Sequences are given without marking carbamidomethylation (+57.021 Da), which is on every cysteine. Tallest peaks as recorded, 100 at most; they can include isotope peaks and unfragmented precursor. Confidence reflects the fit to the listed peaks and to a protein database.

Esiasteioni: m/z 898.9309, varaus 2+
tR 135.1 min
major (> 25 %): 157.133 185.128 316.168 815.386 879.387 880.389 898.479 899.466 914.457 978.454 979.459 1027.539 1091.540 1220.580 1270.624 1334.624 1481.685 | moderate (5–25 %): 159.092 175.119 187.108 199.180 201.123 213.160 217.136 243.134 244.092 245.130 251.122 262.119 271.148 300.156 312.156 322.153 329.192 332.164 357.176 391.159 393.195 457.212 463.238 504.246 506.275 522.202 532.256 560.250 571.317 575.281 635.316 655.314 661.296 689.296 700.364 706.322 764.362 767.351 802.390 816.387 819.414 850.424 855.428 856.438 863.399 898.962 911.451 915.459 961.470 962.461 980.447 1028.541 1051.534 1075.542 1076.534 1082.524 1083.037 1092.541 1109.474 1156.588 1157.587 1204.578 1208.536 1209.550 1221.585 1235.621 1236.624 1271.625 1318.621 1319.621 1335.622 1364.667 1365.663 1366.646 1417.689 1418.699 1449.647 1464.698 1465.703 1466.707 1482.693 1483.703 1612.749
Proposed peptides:
1) ALMFNEIVDEEIAM(+15.99)R - 0.99
Modifications: oxidation on M14
Formula: C77H125N19O26S2
Source protein: Carbon monoxide dehydrogenase (aq_1192, O67252)
Position in protein: 28-42
Taxon: Aquifex aeolicus
Peaks accounted for: y8 (978.454) | y7 (879.387) | y8-CH4SO (914.457) | y9 (1091.540) | b2 (185.128) | y11 (1334.624) | y8 iso1 (979.459) | b3 (316.168) | y9-CH4SO (1027.539) | y11-CH4SO (1270.624) | y10 (1220.580) | a2 (157.133) | y7-CH4SO (815.386) | y12 (1481.685) | y7 iso1 (880.389) | y3 (393.195) | y9 iso1 (1092.541) | y6 (764.362) | y1 (175.119) | y12-CH4SO (1417.689) | FNE internal (391.159) | y11 iso1 (1335.622) | y12 iso1 (1482.693) | NE internal (244.092) | y10-CH4SO (1156.588) | b6 (706.322) | y5 (635.316) | y8-CH4SO iso1 (915.459) | NEI internal (357.176) | b5-NH3 (560.250) | y7-CH4SO iso1 (816.387) | y11-CH4SO iso1 (1271.625) | y9-CH4SO iso1 (1028.541) | y12-CH4SO iso1 (1418.699) | y4 (506.275) | LM-CO internal (217.136) | b6-NH3 (689.296) | y6-CH4SO (700.364) | IAM(+15.99) internal (332.164) | y10 iso1 (1221.585) | MFNE internal (522.202) | FN internal (262.119) | FNEI internal (504.246) | EI internal (243.134) | y13 (1612.749) | LM internal (245.130) | y3-CH4SO (329.192) | y10-CH4SO iso1 (1157.587) | y2 (322.153) | y5-CH4SO (571.317) | b7 (819.414) | IV internal (213.160) | y12 iso2 (1483.703) | b4 (463.238)

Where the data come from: Biological source: Aquifex aeolicus. Sample details: strain: VF5; material: cells; medium: SME mineral medium with thiosulfate under H2/CO2; time: late exponential phase; extract: total protein extract (5% SDS), S-Trap digestion. Digestion enzyme: trypsin. Tandem mass spectra were obtained on Q Exactive by means of HCD fragmentation.